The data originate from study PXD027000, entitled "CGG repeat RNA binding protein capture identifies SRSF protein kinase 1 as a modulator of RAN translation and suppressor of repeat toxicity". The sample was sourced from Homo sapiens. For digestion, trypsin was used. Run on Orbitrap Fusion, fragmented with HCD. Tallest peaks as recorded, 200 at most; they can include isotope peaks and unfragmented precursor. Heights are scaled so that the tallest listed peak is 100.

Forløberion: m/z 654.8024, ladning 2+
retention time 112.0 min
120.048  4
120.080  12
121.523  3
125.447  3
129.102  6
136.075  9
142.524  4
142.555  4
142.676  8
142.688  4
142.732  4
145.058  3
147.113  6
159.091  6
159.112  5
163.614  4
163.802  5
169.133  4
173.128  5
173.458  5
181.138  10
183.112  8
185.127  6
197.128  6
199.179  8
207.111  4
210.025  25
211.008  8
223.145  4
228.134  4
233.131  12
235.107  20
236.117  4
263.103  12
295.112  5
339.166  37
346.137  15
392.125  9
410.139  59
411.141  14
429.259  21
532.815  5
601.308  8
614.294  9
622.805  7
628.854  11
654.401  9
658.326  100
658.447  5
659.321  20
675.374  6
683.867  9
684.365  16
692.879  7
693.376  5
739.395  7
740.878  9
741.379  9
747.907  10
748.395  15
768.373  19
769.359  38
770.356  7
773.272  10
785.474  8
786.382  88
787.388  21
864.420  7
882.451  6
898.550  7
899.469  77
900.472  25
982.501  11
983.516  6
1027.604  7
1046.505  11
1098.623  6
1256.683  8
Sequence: DFM(+15.99)IQGGDFTR(+6.02) [very strong, 99%]
Molecular formula: C50[13C]6H83N15O19S; Matched intensity: 58%; Backbone bonds with an ion: 7 of 10; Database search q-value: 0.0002; Species: Homo sapiens
Explained peaks:
immonium F 120.080
y1 181.138
a2 235.107
b2 263.103
int(FM(+15.99)) 295.112
b3-CH4SO 346.137
b3-H2O 392.125
b3 410.139
b3 M+1 411.141
y3 429.259
y5 601.308
parent-CH4SO++ 622.805
y6 658.326
y7-H2O 768.373
y7-NH3 769.359
y7-NH3 M+1 770.356
y7 786.382
y7 M+1 787.388
y8-NH3 882.451
y8 899.469
y8 M+1 900.472
y9-CH4SO 982.501
y9 1046.505